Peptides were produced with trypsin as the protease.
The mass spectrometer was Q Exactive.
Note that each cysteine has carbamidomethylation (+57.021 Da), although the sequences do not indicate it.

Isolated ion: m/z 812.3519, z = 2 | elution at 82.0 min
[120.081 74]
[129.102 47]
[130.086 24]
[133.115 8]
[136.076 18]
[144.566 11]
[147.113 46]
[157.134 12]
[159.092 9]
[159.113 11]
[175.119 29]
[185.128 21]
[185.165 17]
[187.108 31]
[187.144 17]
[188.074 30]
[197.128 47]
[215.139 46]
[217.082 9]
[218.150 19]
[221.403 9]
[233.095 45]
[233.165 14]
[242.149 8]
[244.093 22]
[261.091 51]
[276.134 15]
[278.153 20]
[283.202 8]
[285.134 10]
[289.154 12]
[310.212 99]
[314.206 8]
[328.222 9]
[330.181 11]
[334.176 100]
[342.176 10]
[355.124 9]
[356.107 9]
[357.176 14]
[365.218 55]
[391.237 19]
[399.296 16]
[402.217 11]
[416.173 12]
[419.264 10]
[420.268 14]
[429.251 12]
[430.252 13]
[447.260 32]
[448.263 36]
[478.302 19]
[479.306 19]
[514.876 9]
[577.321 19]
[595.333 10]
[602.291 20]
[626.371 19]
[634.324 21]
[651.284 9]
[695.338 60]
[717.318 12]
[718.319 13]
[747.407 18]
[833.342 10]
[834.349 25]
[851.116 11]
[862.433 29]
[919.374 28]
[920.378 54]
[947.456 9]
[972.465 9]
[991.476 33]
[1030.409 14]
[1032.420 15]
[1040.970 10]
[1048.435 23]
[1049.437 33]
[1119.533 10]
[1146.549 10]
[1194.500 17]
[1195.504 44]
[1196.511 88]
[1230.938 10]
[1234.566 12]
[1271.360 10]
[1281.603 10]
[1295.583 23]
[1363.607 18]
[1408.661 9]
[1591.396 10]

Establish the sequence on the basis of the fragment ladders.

Taking the precursor at m/z 812.3519 with its charge of 2+, we get a neutral mass of 1622.689 Da.

y series, C-terminal end first, starting from the mass of water plus a proton (19.018):
y1 147.113: +128.095 = K
y2 278.153: +131.040 = M
y3 391.237: +113.084 = L/I
y5 634.324: +243.087 = tentatively D + Q, or E + N, or G + W, order unknown
y6 747.407: +113.083 = L/I
y7 862.433: +115.026 = D
y8 991.476: +129.043 = E
y9 1119.533: +128.057 = Q
y10 1234.566: +115.033 = D
y11 1363.607: +129.041 = E
Between the last y ion and the whole peptide (MH+): 260.09 = tentatively E + M, order unknown

That gives [260.09]EDQEDL[243.087]LMK; these steps do not settle the rest. L stands for leucine or isoleucine, which have the same mass.

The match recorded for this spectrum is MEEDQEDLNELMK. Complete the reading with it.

260.09 = ME (calculated 260.083)
243.087 = NE (calculated 243.086)
Total: 1622.680 Da calculated, 1622.689 Da from the precursor.

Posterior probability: 0.90
Fragment assignments: 129.102 -> y1-H2O | 130.086 -> y1-NH3 | 147.113 -> y1 | 233.095 -> a2 | 261.091 -> b2 | 278.153 -> y2 | 391.237 -> y3 | 634.324 -> y5 | 747.407 -> y6 | 862.433 -> y7 | 991.476 -> y8 | 1119.533 -> y9 | 1234.566 -> y10 | 1363.607 -> y11